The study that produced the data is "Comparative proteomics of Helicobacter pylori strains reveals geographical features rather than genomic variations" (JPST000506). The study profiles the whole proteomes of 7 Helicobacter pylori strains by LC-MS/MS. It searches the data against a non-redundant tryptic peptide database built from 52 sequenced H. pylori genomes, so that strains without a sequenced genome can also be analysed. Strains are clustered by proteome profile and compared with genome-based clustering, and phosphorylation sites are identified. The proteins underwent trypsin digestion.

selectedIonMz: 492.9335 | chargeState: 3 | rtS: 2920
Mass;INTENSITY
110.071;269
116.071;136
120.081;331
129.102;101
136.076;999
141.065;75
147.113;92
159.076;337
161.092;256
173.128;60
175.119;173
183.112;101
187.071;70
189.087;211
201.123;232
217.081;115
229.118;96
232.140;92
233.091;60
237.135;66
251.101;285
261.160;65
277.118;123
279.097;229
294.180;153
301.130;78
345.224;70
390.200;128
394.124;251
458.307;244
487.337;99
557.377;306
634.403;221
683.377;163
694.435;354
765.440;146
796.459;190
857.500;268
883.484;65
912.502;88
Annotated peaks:
175.119,y1 +R
232.140,y2 +G
345.224,y3 +I
458.307,y4 +L
557.377,y5 +V
694.435,y6 +H
857.500,y7 +Y
229.118,b2 +ID
201.123,a2
237.135,int(HV)
251.101,int(DY-CO)
279.097,int(DY)
301.130,int(YH)
394.124,int(DYD)
110.071,Imm-H
136.076,Imm-Y
Ranking:
#1 IDYDIYHVLIGR | firm
Elemental formula: C69H105N17O19 | Explained intensity: 54% | Stretches of unproven order: I1-D2, Y3-I5